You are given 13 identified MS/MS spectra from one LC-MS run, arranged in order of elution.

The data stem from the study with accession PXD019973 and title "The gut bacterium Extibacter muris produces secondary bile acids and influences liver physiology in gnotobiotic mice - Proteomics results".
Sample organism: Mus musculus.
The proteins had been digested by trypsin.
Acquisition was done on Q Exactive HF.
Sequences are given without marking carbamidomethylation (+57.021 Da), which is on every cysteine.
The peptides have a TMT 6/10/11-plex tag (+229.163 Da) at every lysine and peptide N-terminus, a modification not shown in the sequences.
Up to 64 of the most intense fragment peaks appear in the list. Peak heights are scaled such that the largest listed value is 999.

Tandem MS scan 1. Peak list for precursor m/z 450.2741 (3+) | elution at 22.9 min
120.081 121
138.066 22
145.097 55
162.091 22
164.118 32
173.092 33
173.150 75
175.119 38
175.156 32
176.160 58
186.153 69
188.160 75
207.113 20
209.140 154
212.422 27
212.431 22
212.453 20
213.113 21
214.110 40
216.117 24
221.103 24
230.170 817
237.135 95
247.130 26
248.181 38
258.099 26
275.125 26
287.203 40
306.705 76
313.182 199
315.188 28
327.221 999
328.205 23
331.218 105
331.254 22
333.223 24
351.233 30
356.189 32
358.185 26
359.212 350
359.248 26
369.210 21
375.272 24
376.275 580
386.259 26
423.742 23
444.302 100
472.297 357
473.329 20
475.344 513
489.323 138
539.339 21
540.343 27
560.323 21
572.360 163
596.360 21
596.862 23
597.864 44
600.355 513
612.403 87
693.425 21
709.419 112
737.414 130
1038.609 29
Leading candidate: ELQHHVK - 0.99
Molecular formula: C55[13C]8H103N15[15N]2O15; Error: -1.8 ppm; Source protein: Acyl-coenzyme A synthetase ACSM1, mitochondrial (Acsm1, Q91VA0); Protein's organism: Mus musculus
Annotated peaks: int(HV-28) (209.140), whole tag (230.170), int(HV) (237.135), int(HH-28) (247.130), int(HH) (275.125), y3^2 (306.705), a1 (331.218), b1 (359.212), y1-17 (359.248), b4^2 (369.210), y1 (376.275), a2 (444.302), b2 (472.297), y2 (475.344), a3 (572.360), b3 (600.355), y3 (612.403), a4 (709.419), b4 (737.414)

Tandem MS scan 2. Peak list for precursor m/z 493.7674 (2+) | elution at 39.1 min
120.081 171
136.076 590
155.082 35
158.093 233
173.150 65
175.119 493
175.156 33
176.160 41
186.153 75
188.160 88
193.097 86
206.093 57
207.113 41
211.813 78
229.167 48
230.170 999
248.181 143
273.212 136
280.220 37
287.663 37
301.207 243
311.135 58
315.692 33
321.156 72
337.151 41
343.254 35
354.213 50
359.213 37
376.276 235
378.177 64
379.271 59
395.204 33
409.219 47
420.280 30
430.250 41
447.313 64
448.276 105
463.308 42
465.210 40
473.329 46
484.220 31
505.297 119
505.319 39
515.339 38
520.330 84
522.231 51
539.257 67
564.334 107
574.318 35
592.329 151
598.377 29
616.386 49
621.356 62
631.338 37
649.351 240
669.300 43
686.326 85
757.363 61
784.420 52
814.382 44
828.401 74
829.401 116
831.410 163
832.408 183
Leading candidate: AFGSGYR - 0.99
Molecular formula: C42[13C]4H68N11[15N]O12; Error: +1.9 ppm; Source protein: Eukaryotic translation initiation factor 4B (Eif4b, Q8BGD9); Protein's organism: Mus musculus
Annotated peaks: imm F (120.081), imm Y (136.076), y1-17 (158.093), y1 (175.119), whole tag (230.170), a1 (273.212), b1 (301.207), y2-17 (321.156), y3-17 (378.177), y3 (395.204), a2 (420.280), b2 (448.276), y4-17 (465.210), b3 (505.297), y5-17 (522.231), y5 (539.257), a4 (564.334), b4-18 (574.318), b4 (592.329), a5 (621.356), b5-18 (631.338), b5 (649.351), y6-17 (669.300), y6 (686.326)

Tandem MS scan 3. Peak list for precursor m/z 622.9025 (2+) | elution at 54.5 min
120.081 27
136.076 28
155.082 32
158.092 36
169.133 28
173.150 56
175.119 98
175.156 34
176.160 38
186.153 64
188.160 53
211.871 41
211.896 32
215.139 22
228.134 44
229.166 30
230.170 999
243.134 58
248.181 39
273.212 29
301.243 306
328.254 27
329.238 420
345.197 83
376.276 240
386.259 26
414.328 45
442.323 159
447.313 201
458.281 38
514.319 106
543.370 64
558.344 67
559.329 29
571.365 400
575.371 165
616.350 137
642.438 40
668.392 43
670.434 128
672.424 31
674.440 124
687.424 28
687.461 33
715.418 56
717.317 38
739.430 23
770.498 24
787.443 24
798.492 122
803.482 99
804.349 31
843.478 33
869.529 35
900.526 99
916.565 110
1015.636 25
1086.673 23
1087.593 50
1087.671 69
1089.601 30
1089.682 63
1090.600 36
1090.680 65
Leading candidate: VIEVQAK - 0.99
Molecular formula: C51[13C]8H103N11[15N]2O15; Error: -0.1 ppm
Annotated peaks: int(IE-28) (215.139), int(VQ) (228.134), whole tag (230.170), int(IE) (243.134), a1 (301.243), b1 (329.238), y1 (376.276), a2 (414.328), b2 (442.323), y2 (447.313), a3 (543.370), y3-17 (558.344), b3 (571.365), y3 (575.371), a4 (642.438), b4 (670.434), y4 (674.440), a5 (770.498), b5 (798.492), y5 (803.482), b6 (869.529), y6 (916.565)
Likely also present: DLTGVQNLR [z=2] - y1 (175.119), b2 (458.281), b3 (559.329), b4 (616.350), b5 (715.418), y7 (787.443), b6 (843.478), y8 (900.526)

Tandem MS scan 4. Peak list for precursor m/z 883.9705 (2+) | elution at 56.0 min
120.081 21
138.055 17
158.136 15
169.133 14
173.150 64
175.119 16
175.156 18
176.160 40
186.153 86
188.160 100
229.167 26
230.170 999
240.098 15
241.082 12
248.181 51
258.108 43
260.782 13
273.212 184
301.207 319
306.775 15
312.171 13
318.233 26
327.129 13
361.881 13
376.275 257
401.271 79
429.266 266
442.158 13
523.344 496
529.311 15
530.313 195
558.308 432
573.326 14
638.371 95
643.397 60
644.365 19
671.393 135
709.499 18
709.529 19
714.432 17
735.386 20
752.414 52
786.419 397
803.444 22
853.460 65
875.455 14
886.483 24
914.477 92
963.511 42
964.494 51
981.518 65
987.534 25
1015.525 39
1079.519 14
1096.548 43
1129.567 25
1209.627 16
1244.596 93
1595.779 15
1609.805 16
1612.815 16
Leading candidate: AQEIDQTNDFK - 0.99
Molecular formula: C71[13C]8H125N17[15N]2O26; Error: +0.7 ppm; Source protein: Isovaleryl-CoA dehydrogenase, mitochondrial (Ivd, Q9JHI5); Protein's organism: Mus musculus
Annotated peaks: imm F (120.081), whole tag (230.170), int(QE-18) (240.098), int(QE) (258.108), a1 (273.212), b1 (301.207), y1 (376.275), a2 (401.271), b2 (429.266), y2 (523.344), a3 (530.313), b3 (558.308), y3 (638.371), a4 (643.397), b4 (671.393), y4-17 (735.386), y4 (752.414), b5 (786.419), y5 (853.460), precursor-17^2 (875.455), a6 (886.483), b6 (914.477), y6-18 (963.511), y6-17 (964.494), y6 (981.518), a7 (987.534), b7 (1015.525), y7-17 (1079.519), y7 (1096.548), b8 (1129.567), y8 (1209.627), b9 (1244.596)

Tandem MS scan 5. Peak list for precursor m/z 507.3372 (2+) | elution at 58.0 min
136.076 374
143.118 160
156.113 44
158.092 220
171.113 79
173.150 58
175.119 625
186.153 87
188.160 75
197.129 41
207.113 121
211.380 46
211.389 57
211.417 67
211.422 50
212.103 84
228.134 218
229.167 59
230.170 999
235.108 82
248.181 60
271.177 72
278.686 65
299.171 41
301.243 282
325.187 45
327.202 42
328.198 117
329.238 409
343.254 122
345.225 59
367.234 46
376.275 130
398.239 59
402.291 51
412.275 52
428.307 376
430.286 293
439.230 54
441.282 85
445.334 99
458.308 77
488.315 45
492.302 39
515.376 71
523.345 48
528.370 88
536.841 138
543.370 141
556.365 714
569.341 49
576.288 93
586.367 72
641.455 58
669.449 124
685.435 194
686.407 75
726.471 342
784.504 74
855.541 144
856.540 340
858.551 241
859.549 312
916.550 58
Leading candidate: VVQIGIR - 0.99
Molecular formula: C43[13C]4H85N12[15N]O11; Error: +0.2 ppm; Source protein: Guanidino acid hydrolase, mitochondrial (Agmat, A2AS89); Protein's organism: Mus musculus
Annotated peaks: int(IG-28) (143.118), y1-17 (158.092), int(IG) (171.113), y1 (175.119), int(VQ) (228.134), whole tag (230.170), y2-17 (271.177), int(QIG) (299.171), a1 (301.243), y3-17 (328.198), b1 (329.238), y3 (345.225), int(VQIG) (398.239), b2 (428.307), y4-17 (441.282), y4 (458.308), a3 (528.370), b3 (556.365), y5-17 (569.341), y5 (586.367), a4 (641.455), b4 (669.449), y6 (685.435), b5 (726.471)

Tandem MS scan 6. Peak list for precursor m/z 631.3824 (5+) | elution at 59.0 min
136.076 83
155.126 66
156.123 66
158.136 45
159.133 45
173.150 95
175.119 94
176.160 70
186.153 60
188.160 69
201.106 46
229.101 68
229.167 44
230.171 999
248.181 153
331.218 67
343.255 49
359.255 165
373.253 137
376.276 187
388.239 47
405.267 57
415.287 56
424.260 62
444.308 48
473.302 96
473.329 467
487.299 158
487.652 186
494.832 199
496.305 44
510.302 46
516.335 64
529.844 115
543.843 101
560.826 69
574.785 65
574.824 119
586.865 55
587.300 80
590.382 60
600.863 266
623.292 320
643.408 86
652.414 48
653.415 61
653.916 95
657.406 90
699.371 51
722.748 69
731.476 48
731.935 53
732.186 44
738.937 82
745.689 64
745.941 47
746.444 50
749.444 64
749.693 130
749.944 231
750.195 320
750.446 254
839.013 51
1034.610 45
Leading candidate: TGKPMINLYTDKDTGKPK - 0.99
Molecular formula: C128[13C]20H247N28[15N]5O38S; Error: +3.3 ppm; Source protein: TAF15 RNA polymerase II, TATA box binding protein (TBP)-associated factor (Taf15, Q8BQ46); Protein's organism: Mus musculus
Annotated peaks: imm Y (136.076), whole tag (230.171), b1 (331.218), b3^2 (373.253), y1 (376.276), b2 (388.239), y4^2 (444.308), y2 (473.329), b5^2 (487.299), y7^3 (487.652), y5^2 (494.832), int(TGK) (516.335), b6^2 (543.843), b7^2 (600.863), b8^2 (657.406), b9^2 (738.937), y9^2 (839.013)

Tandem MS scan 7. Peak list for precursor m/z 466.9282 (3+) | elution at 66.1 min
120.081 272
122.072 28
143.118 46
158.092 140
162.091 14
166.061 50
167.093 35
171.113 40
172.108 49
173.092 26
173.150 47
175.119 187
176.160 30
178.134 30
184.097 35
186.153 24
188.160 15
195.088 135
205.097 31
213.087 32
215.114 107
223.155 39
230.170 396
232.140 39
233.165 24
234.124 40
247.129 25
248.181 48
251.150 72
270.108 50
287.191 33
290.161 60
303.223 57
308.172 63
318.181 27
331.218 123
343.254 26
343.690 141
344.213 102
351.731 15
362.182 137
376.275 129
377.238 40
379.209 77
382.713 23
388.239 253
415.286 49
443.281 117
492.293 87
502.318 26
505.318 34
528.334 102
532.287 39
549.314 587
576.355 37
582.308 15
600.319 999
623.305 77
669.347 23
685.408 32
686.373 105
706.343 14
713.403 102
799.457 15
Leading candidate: FMDTVAEK - 0.90
Molecular formula: C57[13C]8H105N11[15N]2O18S; Error: -0.2 ppm; Source protein: Clusterin (Clu, Q06890); Protein's organism: Mus musculus
Annotated peaks: imm F (120.081), whole tag (230.170), y1 (376.275), b1 (377.238), y2 (505.318), y3 (576.355), b3 (623.305), b4-18 (706.343)

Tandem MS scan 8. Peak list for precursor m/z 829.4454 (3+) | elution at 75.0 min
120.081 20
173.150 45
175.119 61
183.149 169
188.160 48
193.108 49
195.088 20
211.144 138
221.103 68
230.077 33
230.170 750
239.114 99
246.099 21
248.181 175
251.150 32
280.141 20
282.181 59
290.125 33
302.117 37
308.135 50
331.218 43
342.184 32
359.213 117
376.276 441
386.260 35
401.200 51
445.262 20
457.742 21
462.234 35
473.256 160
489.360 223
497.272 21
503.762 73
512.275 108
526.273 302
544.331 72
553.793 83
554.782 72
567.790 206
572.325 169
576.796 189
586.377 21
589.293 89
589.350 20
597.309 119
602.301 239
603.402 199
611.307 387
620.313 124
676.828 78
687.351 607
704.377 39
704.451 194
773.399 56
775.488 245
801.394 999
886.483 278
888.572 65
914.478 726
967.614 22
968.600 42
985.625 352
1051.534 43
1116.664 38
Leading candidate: ENVDNLHTSMMPLATNLK - 0.99
Molecular formula: C101[13C]8H182N26[15N]2O33S2; Error: +2.8 ppm; Source protein: Apolipoprotein A-IV (Apoa4, P06728); Protein's organism: Mus musculus
Annotated peaks: int(PL-28) (183.149), int(PL) (211.144), int(HT-18) (221.103), int(DN) (230.077), whole tag (230.170), int(HT) (239.114), int(LH) (251.150), int(PLA) (282.181), a1 (331.218), int(MPL) (342.184), b1 (359.213), y1 (376.276), a2 (445.262), b2 (473.256), y2 (489.360), int(PLATN) (497.272), b7^2 (526.273), a3 (544.331), b8-18^2 (567.790), b3 (572.325), b8^2 (576.796), y3-17 (586.377), y3 (603.402), b9-18^2 (611.307), b9^2 (620.313), b10-18^2 (676.828), b4 (687.351), y4 (704.451), a5 (773.399), y5 (775.488), b5 (801.394), a6 (886.483), y6 (888.572), b6 (914.478), y7-18 (967.614), y7-17 (968.600), y7 (985.625), b7 (1051.534), y8 (1116.664)

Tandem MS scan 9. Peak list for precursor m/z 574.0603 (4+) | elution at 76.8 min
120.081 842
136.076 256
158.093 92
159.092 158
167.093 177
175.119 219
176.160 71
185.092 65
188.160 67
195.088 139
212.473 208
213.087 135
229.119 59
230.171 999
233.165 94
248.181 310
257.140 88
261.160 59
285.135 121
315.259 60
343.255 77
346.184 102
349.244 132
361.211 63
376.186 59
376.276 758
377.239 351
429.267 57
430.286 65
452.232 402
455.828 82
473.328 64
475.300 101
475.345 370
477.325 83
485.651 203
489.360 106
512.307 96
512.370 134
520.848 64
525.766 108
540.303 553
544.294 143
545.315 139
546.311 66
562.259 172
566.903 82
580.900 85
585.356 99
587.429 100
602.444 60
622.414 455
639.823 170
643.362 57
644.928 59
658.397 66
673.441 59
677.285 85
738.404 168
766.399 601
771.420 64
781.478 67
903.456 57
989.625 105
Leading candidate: FYPEHFLDAQGHFVK - 0.99
Molecular formula: C105[13C]8H159N23[15N]2O26; Error: +1.0 ppm
Annotated peaks: imm F (120.081), imm Y (136.076), int(GH-28) (167.093), int(GH) (195.088), int(LD) (229.119), whole tag (230.171), int(FL-28) (233.165), int(HF-28) (257.140), int(FL) (261.160), int(HF) (285.135), a1 (349.244), int(FLD) (376.186), y1 (376.276), b1 (377.239), b5^2 (452.232), y2 (475.345), a2 (512.307), b6^2 (525.766), b2 (540.303), y3 (622.414), b8^2 (639.823), a4 (738.404), b4 (766.399), b5 (903.456)

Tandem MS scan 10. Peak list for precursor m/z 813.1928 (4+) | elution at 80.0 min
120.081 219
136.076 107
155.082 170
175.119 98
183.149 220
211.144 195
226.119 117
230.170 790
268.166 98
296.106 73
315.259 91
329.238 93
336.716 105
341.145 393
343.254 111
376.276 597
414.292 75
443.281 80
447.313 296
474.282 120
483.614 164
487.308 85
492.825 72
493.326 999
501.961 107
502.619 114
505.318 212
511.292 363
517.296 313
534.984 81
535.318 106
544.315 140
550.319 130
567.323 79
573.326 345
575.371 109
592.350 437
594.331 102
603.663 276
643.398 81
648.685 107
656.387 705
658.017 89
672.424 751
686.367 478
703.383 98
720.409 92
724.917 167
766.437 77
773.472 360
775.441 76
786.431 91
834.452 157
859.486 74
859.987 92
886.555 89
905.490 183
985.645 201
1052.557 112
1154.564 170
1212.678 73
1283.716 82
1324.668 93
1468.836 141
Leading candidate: AVLKDPNDHTVCYLLFANQSEK - 0.98
Molecular formula: C137[13C]12H236N33[15N]3O42S; Error: -1.6 ppm; Source protein: NADH-cytochrome b5 reductase 3 (Cyb5r3, Q9DCN2); Protein's organism: Mus musculus
Annotated peaks: imm F (120.081), imm Y (136.076), whole tag (230.170), y1 (376.276), b9^3 (483.614), y2-18 (487.308), b5^2 (493.326), y2 (505.318), b10^3 (517.296), b11^3 (550.319), y3 (592.350), b12^3 (603.663), b8^2 (656.387), b13^3 (658.017), y4-17 (703.383), y4 (720.409), b9^2 (724.917), b10-18^2 (766.437), b10^2 (775.441), y5 (834.452), y6 (905.490), b5 (985.645), y7 (1052.557)

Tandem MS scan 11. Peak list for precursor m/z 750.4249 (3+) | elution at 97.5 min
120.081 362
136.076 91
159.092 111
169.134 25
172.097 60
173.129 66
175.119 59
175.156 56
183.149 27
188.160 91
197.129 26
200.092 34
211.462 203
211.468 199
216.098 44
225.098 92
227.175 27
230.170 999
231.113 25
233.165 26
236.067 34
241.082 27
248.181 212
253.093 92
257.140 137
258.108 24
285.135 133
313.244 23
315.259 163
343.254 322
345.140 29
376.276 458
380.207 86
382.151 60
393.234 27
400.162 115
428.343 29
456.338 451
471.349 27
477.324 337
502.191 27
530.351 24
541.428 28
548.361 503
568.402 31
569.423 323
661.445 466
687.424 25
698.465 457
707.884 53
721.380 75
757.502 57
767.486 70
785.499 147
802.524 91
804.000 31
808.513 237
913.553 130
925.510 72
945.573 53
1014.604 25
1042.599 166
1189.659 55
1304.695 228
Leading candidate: LLLESQEFDHFLATK - 0.99
Molecular formula: C99[13C]8H167N21[15N]2O29; Error: +0.9 ppm; Source protein: 2-oxoadipate dehydrogenase complex component E1 (Dhtkd1, A2ATU0); Protein's organism: Mus musculus
Annotated peaks: imm F (120.081), int(SQ) (216.098), int(DH-28) (225.098), int(LL) (227.175), whole tag (230.170), int(DH) (253.093), int(HF-28) (257.140), int(QE) (258.108), int(HF) (285.135), a1 (315.259), b1 (343.254), int(ESQ) (345.140), y1 (376.276), int(FDH) (400.162), a2 (428.343), b2 (456.338), y2 (477.324), y3-18 (530.351), a3 (541.428), y3 (548.361), b3 (569.423), y4 (661.445), b4 (698.465), b10^2 (721.380), a5 (757.502), b5-18 (767.486), b5 (785.499), y5 (808.513), b6 (913.553), y6 (945.573), a7 (1014.604), b7 (1042.599), b8 (1189.659), b9 (1304.695)

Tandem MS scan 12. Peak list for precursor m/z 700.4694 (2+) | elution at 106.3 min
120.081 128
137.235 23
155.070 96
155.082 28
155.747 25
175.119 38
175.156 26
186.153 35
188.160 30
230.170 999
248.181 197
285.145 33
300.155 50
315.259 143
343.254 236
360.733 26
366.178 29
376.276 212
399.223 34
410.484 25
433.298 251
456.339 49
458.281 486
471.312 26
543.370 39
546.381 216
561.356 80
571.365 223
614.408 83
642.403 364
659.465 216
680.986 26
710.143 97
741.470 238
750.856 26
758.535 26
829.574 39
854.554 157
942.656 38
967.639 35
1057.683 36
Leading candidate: IDLAVLLGK - 0.99
Molecular formula: C60[13C]8H120N12[15N]2O16; Error: +1.9 ppm
Annotated peaks: whole tag (230.170), int(DLA) (300.155), a1 (315.259), b1 (343.254), y1 (376.276), int(DLAV) (399.223), y2 (433.298), b2 (458.281), a3 (543.370), y3 (546.381), b3 (571.365), a4 (614.408), b4 (642.403), y4 (659.465), b5 (741.470), y5 (758.535), y6 (829.574), b6 (854.554), y7 (942.656), b7 (967.639), y8 (1057.683)

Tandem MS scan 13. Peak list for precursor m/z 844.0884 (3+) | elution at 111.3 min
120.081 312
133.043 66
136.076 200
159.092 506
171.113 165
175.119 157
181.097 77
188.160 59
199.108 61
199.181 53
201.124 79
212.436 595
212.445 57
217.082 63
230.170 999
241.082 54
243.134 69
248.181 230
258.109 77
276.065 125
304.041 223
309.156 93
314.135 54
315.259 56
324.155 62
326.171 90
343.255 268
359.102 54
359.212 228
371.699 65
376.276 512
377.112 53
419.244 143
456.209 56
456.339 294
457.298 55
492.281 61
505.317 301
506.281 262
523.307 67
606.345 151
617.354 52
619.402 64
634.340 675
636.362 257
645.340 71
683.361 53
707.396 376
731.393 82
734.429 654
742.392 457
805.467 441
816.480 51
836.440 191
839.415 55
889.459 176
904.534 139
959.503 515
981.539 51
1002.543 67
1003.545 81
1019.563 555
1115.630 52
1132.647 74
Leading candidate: LIYDAVDICDTWEAMEK - 0.99
Molecular formula: C107[13C]8H178N22[15N]2O35S2; Error: -4.1 ppm; Source protein: Estradiol 17 beta-dehydrogenase 5 (Akr1c6, P70694); Protein's organism: Mus musculus
Annotated peaks: imm C(cam) (133.043), imm Y (136.076), imm W (159.092), whole tag (230.170), a1 (315.259), b1 (343.255), int(CDT-18) (359.102), y1 (376.276), int(CDT) (377.112), b2 (456.339), y2 (505.317), b3 (619.402), y3 (636.362), y4 (707.396), b4 (734.429), b5 (805.467), y5 (836.440), b6 (904.534), b7 (1019.563), b8 (1132.647)